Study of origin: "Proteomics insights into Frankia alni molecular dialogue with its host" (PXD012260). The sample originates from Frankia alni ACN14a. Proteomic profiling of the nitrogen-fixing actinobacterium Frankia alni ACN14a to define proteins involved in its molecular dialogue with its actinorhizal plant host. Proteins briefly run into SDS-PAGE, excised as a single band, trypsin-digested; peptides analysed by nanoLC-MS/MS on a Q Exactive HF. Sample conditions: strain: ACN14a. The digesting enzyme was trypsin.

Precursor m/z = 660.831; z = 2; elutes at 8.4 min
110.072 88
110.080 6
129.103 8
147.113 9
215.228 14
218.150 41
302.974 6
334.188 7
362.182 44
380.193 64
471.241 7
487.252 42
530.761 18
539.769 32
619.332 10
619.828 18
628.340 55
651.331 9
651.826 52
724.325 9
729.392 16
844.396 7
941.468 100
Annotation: H immonium = 110.072, y1-H2O = 129.103, y1 = 147.113, y2 = 218.150, b3-H2O = 362.182, b3 = 380.193, y9++ = 471.241, y5 = 487.252, y10-H2O++ = 530.761, y10++ = 539.769, precursor-H2O++ = 651.826, y7 = 729.392, y9 = 941.468
Suggested sequence: ELHPDKNPGDAK
Estimated confidence: 99%
Modifications: none
Elemental formula: C56H89N17O20
Theoretical neutral mass: 1319.6470 Da
Matched intensity: 79%
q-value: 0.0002
From protein: Chaperone protein DnaJ (dnaJ, Q0RBC2)
Organism: Frankia alni